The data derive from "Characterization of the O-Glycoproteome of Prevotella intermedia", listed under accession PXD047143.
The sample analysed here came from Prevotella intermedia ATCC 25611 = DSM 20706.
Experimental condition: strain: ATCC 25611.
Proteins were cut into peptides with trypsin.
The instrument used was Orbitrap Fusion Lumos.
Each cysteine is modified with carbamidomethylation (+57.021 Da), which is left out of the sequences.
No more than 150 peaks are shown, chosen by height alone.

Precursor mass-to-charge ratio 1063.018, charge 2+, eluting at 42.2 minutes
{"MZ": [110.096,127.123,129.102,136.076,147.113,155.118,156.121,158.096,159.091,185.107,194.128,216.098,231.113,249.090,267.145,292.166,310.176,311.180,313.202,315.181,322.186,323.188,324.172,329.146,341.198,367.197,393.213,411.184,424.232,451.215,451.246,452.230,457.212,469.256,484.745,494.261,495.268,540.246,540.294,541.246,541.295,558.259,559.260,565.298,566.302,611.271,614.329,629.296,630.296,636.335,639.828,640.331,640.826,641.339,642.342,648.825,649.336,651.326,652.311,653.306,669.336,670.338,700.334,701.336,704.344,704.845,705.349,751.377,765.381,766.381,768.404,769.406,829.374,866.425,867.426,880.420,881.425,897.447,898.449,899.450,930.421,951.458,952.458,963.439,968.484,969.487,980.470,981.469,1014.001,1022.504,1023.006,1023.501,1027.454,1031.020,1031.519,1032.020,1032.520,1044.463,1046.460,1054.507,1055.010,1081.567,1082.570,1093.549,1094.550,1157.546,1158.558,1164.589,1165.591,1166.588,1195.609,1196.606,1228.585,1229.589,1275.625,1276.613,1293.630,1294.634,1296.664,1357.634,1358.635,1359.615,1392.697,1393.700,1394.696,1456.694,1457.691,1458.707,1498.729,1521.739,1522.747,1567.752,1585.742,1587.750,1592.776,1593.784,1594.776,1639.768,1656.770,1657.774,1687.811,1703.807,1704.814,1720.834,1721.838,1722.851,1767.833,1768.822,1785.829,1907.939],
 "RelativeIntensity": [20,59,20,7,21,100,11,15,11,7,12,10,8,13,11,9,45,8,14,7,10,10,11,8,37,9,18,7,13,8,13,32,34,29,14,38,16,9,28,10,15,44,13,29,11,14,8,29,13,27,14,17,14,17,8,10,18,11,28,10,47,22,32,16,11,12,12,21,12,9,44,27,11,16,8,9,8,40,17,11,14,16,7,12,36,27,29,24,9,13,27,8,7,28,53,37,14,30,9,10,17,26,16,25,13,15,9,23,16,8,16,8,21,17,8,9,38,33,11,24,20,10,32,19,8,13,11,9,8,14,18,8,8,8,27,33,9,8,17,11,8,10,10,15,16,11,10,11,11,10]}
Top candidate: (+26.02)-KWQAEVEALNTEAATM(+15.99)YK (0.90)
Theoretical neutral mass: 2124.0198 Da | Intensity explained: 84% | Bond coverage: 17 of 17 | Order not shown by the fragments: none
Interpreted peaks: 155.118 is b1, 127.123 is a1, 1031.519 is precursor-CH4SO^2 M+1, 669.336 is b5, 310.176 is y2, 558.259 is y4, 768.404 is b6, 897.447 is b7, 494.261 is y4-CH4SO, 1293.630 is y12-CH4SO, 341.198 is b2, 1032.020 is precursor-CH4SO^2 M+2, 968.484 is b8, 457.212 is y3, 1593.784 is y15-CH4SO M+1, 1294.634 is y12-CH4SO M+1, 1392.697 is y13-CH4SO, 452.230 is b3-NH3, 700.334 is y6, 1044.463 is y9, 565.298 is y5-CH4SO, 629.296 is y5, 469.256 is b3, 980.470 is y9-CH4SO, 1031.020 is precursor-CH4SO^2, 652.311 is b5-NH3, 540.294 is b4, 636.335 is y6-CH4SO, 969.487 is b8 M+1, 1592.776 is y15-CH4SO, 769.406 is b6 M+1, 1081.567 is b9, 1093.549 is y10-CH4SO, 981.469 is y9-CH4SO M+1, 1357.634 is y12, 1164.589 is y11-CH4SO, 670.338 is b5 M+1, 147.113 is y1, 1228.585 is y11, 751.377 is b6-NH3, 129.102 is y1-H2O, 1358.635 is y12 M+1, 1393.700 is y13-CH4SO M+1, 1522.747 is y14-CH4SO M+1, 393.213 is y3-CH4SO, 898.449 is b7 M+1, 640.331 is b11-H2O^2 M+1, 1229.589 is y11 M+1, 1055.010 is precursor-NH3^2 M+1, 1656.770 is y15, 641.339 is a5, 1165.591 is y11-CH4SO M+1, 701.336 is y6 M+1, 951.458 is b8-NH3, 1082.570 is b9 M+1, 866.425 is y8-CH4SO, 495.268 is y4-CH4SO M+1, 1195.609 is b10, 1721.838 is y16-CH4SO M+1, 541.295 is b4 M+1, 1720.834 is y16-CH4SO, 1157.546 is y10, 1521.739 is y14-CH4SO, 639.828 is b11-H2O^2, 313.202 is a2, 930.421 is y8, 640.826 is b11-H2O^2 M+2, 1032.520 is precursor-CH4SO^2 M+3, 1456.694 is y13, 451.246 is b3-H2O, 559.260 is y4 M+1, 249.090 is int TM(+15.99), 1094.550 is y10-CH4SO M+1, 630.296 is y5 M+1, 765.381 is y7-CH4SO, 705.349 is b12-NH3^2 M+1, 704.845 is b12-NH3^2, 156.121 is b1 M+1, 1296.664 is b11, 1457.691 is y13 M+1, 829.374 is y7, 704.344 is b12-H2O^2, 566.302 is y5-CH4SO M+1, 899.450 is b7 M+2, 324.172 is b2-NH3, 1657.774 is y15 M+1, 1722.851 is y16-CH4SO M+2, 159.091 is immonium W, 651.326 is b5-H2O, 216.098 is int NT, 323.188 is b2-H2O, 1054.507 is precursor-NH3^2, 766.381 is y7-CH4SO M+1, 540.246 is y4-H2O, 880.420 is b7-NH3, 1458.707 is y13 M+2, 292.166 is y2-H2O, 1594.776 is y15-CH4SO M+2, 1158.558 is y10 M+1, 881.425 is b7-NH3 M+1, 311.180 is y2 M+1, 642.342 is a5 M+1, 867.426 is y8-CH4SO M+1, 1196.606 is b10 M+1, 329.146 is int QAE, 1585.742 is y14, 1394.696 is y13-CH4SO M+2, 1166.588 is y11-CH4SO M+2, 136.076 is immonium Y, 952.458 is b8-NH3 M+1